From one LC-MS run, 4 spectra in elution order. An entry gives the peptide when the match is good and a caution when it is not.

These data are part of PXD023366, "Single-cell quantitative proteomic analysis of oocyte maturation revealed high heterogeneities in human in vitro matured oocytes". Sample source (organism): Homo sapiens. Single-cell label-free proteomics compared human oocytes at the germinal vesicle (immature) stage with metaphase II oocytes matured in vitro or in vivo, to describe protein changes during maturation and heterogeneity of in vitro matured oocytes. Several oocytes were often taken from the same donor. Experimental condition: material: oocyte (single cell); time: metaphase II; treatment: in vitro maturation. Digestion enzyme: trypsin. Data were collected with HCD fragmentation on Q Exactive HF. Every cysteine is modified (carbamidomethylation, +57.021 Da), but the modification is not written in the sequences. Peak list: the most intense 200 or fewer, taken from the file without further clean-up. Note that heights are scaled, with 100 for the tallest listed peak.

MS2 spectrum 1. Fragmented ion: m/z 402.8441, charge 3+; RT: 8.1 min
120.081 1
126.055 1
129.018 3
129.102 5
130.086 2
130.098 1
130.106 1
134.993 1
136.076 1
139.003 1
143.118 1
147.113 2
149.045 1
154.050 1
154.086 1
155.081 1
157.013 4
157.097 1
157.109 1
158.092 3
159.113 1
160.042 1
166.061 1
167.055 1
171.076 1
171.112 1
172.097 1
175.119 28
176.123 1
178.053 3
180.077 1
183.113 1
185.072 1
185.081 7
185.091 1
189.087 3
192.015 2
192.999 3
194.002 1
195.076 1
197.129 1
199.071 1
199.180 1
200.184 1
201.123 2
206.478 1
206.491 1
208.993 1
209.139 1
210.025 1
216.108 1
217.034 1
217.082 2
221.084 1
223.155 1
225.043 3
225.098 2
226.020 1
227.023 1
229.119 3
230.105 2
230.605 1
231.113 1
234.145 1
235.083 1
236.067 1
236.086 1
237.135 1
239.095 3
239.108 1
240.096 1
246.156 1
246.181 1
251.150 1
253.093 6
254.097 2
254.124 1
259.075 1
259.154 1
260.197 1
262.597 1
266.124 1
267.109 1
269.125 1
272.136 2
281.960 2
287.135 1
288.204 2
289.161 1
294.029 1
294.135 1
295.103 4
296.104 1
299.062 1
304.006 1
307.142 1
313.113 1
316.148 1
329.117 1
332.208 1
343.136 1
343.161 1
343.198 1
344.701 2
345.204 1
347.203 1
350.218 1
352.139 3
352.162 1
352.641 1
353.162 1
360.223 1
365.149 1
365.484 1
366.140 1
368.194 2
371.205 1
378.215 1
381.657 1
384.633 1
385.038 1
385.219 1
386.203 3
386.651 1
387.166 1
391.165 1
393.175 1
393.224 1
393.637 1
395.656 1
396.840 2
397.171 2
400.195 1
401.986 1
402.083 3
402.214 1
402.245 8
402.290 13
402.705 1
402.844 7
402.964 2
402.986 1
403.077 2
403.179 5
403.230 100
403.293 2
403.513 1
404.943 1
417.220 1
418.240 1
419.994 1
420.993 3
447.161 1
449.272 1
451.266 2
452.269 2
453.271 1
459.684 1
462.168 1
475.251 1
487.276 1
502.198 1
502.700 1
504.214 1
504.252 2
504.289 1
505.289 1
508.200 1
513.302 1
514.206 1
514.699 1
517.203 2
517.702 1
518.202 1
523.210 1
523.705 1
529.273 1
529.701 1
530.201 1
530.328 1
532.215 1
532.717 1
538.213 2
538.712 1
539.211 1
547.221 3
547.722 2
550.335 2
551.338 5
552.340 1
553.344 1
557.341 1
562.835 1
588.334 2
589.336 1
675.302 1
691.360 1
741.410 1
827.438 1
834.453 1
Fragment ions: 175.119 [y1] | 289.161 [y2] | 417.220 [y3] | 504.252 [y4] | 393.637 [y6(2+)] | 462.168 [y7(2+)] | 547.221 [y9(2+)] | 365.149 [y9(3+)] | 171.112 [b2] | 352.139 [b6(2+)] | 395.656 [b7(2+)] | 459.684 [b8(2+)] | 157.109 [y1-18] | 158.092 [y1-17] | 272.136 [y2-17] | 400.195 [y3-17] | 384.633 [y6-18(2+)] | 538.213 [y9-18(2+)] | 343.136 [b6-18(2+)] | 386.651 [b7-18(2+)] | 143.118 [a2] | 396.840 [precursor-18(3+)] | 397.171 [precursor-17(3+)] | 402.844 [precursor(3+)] | 176.123 [y1 M+1] | 352.641 [b6(2+) M+1] | 365.484 [y9(3+) M+1] | 538.712 [y9-18(2+) M+1] | 539.211 [y9-18(2+) M+2] | 547.722 [y9(2+) M+1]
Interpretation: LGIHEDSQNR with a calcium ion in place of two protons (+37.947 Da) (unlocalised)
Assignment confidence: probable
Also possible: none

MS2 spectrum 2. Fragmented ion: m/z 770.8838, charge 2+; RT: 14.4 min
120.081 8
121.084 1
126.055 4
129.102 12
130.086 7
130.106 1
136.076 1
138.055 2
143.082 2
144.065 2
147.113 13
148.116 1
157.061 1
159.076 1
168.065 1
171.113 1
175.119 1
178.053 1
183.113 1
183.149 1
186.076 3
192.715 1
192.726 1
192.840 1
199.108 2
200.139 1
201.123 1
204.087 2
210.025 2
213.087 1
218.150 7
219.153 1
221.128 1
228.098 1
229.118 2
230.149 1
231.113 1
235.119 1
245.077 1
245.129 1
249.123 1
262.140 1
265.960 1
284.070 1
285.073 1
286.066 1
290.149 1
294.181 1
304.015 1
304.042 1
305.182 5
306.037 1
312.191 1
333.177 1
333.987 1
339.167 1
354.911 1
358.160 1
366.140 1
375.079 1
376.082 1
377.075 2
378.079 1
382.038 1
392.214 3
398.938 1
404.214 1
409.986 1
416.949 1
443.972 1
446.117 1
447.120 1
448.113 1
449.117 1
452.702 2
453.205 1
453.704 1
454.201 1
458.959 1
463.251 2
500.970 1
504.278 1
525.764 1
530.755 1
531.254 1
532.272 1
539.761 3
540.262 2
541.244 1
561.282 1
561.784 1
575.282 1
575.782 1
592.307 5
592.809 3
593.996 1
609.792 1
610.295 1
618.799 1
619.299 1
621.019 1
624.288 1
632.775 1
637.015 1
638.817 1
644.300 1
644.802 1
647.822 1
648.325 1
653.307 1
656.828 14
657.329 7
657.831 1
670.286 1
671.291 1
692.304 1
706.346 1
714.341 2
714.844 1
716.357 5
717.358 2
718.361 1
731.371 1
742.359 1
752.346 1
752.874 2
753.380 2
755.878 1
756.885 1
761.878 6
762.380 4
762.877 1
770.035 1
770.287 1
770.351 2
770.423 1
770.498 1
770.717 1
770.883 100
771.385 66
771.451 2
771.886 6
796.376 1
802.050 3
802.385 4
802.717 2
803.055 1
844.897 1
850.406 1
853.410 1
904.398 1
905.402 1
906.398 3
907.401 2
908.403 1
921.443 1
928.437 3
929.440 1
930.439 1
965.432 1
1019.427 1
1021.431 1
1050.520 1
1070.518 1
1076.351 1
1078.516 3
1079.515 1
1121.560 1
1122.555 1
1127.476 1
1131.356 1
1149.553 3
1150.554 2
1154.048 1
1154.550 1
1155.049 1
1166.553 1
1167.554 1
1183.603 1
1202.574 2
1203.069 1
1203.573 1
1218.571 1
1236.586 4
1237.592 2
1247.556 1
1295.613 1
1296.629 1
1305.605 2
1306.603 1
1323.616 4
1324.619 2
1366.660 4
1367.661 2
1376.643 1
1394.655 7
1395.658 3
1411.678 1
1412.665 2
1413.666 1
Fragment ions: 147.113 [y1] | 218.150 [y2] | 305.182 [y3] | 392.214 [y4] | 463.251 [y5] | 1070.518 [y10] | 1183.603 [y11] | 592.307 [y11(2+)] | 656.828 [y12(2+)] | 714.341 [y13(2+)] | 229.118 [b2] | 358.160 [b3] | 1078.516 [b9] | 539.761 [b9(2+)] | 1149.553 [b10] | 575.282 [b10(2+)] | 1236.586 [b11] | 618.799 [b11(2+)] | 1323.616 [b12] | 1394.655 [b13] | 129.102 [y1-18] | 130.086 [y1-17] | 200.139 [y2-18] | 1295.613 [y12-17] | 647.822 [y12-18(2+)] | 530.755 [b9-18(2+)] | 1218.571 [b11-18] | 609.792 [b11-18(2+)] | 1305.605 [b12-18] | 653.307 [b12-18(2+)] | 1376.643 [b13-18] | 201.123 [a2] | 1050.520 [a9] | 1121.560 [a10] | 1366.660 [a13] | 761.878 [precursor-18(2+)] | 770.883 [precursor(2+)] | 159.076 [internal AS] | 245.077 [internal DE] | 130.106 [y1-18 M+1] | 148.116 [y1 M+1] | 219.153 [y2 M+1] | 531.254 [b9-18(2+) M+1] | 540.262 [b9(2+) M+1] | 575.782 [b10(2+) M+1] | 592.809 [y11(2+) M+1] | 610.295 [b11-18(2+) M+1] | 619.299 [b11(2+) M+1] | 648.325 [y12-18(2+) M+1] | 657.329 [y12(2+) M+1] | 657.831 [y12(2+) M+2] | 714.844 [y13(2+) M+1] | 762.380 [precursor-18(2+) M+1] | 762.877 [precursor-18(2+) M+2] | 771.385 [precursor(2+) M+1] | 771.886 [precursor(2+) M+2] | 1079.515 [b9 M+1] | 1122.555 [a10 M+1] | 1150.554 [b10 M+1] | 1237.592 [b11 M+1] | 1306.603 [b12-18 M+1] | 1324.619 [b12 M+1] | 1367.661 [a13 M+1] | 1395.658 [b13 M+1]
Interpretation: LDELRDEGKASSAK and a sodium ion in place of a proton (+21.982 Da), position not fixed by the fragments
Assignment confidence: probable
Also possible: none

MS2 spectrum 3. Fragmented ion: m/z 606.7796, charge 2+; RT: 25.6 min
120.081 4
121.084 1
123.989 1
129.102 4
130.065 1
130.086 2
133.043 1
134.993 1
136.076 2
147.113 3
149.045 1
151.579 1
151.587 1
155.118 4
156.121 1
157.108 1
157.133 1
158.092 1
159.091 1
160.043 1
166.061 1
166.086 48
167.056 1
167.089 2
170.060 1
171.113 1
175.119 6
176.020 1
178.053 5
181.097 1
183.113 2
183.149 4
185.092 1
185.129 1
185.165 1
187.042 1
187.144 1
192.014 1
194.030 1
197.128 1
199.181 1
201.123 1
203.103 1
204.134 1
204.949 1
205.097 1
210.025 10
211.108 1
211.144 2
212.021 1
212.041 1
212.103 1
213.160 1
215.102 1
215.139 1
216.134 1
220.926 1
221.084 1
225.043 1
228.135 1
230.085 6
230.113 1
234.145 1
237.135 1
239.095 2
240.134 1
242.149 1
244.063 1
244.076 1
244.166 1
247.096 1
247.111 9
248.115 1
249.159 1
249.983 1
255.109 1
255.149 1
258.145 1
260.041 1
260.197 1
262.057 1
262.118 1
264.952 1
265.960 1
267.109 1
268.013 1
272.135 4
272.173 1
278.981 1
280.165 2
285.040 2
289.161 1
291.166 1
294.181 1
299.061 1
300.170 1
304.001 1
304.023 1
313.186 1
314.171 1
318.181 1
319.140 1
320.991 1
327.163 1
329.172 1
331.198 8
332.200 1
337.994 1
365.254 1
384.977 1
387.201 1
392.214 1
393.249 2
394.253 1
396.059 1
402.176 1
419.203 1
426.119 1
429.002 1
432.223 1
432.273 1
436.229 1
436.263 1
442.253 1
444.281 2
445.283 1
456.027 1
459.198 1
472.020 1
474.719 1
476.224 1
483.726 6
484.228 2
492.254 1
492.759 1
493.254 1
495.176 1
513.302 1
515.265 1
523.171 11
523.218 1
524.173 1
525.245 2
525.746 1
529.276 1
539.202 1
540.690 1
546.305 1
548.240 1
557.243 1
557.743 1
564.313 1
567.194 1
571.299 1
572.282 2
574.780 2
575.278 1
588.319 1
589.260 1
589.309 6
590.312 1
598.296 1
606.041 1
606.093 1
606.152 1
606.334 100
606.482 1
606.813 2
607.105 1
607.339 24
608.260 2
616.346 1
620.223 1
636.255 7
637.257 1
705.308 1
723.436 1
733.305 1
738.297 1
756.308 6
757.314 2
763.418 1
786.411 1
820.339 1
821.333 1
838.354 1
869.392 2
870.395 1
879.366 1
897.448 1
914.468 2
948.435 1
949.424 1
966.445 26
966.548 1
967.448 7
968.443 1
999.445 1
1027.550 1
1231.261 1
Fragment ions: 147.113 [y1] | 234.145 [y2] | 258.145 [b2] | 129.102 [y1-18] | 130.086 [y1-17] | 216.134 [y2-18] | 240.134 [b2-18] | 133.043 [imm(C(cam))]
Interpretation: KEM(+15.99)AINDCSK with an M+1 precursor
Assignment confidence: favoured
Also possible: none

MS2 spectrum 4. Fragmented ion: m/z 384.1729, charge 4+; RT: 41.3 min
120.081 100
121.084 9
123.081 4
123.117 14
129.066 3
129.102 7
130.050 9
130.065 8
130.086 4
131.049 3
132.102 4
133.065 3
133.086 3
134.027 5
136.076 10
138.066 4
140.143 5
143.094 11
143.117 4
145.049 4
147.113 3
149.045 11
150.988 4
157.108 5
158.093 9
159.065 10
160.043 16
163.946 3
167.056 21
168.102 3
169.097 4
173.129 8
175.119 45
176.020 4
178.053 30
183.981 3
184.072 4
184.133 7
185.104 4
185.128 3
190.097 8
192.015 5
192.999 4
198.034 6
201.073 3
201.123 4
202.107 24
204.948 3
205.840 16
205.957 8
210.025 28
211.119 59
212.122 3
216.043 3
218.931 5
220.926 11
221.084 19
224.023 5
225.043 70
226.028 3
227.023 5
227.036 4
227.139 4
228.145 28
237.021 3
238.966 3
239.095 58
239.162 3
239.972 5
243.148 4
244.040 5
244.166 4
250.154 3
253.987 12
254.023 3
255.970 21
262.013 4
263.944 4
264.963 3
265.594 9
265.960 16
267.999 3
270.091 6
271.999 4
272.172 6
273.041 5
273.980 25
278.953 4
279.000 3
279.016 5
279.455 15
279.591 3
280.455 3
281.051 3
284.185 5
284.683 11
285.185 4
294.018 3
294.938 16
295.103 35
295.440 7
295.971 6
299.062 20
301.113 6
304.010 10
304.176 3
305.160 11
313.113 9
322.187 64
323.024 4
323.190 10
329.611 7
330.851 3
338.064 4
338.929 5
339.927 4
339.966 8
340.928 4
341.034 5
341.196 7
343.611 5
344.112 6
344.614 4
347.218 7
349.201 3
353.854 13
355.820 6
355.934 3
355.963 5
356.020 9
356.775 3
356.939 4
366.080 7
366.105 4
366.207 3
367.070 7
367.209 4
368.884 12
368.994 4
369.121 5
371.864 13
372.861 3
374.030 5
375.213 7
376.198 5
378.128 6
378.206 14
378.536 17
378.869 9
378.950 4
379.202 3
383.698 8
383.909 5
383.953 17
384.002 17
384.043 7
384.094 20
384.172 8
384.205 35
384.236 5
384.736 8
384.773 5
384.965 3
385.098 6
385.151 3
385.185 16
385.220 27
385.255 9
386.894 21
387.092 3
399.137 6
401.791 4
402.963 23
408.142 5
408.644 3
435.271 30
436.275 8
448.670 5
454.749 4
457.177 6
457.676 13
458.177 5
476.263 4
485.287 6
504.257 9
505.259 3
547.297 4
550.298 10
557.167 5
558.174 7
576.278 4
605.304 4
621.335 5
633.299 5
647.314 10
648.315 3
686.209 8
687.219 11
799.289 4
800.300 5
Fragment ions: 175.119 [y1] | 322.187 [y2] | 435.271 [y3] | 550.298 [y4] | 621.335 [y5] | 228.145 [b2] | 375.213 [b3] | 504.257 [b4] | 686.209 [b5] | 343.611 [b5(2+)] | 799.289 [b6] | 457.177 [b7(2+)] | 157.108 [y1-18] | 158.093 [y1-17] | 304.176 [y2-18] | 305.160 [y2-17] | 211.119 [b2-17] | 347.218 [a3] | 476.263 [a4] | 384.172 [precursor(4+)] | 301.113 [internal NAD] | 120.081 [imm(F)] | 121.084 [imm(F) M+1] | 212.122 [b2-17 M+1] | 323.190 [y2 M+1] | 436.275 [y3 M+1] | 505.259 [b4 M+1]
Interpretation: ARFEELNADLFR with an iron(III) ion in place of three protons (+52.911 Da); the site is not settled
Assignment confidence: probable
Also possible: none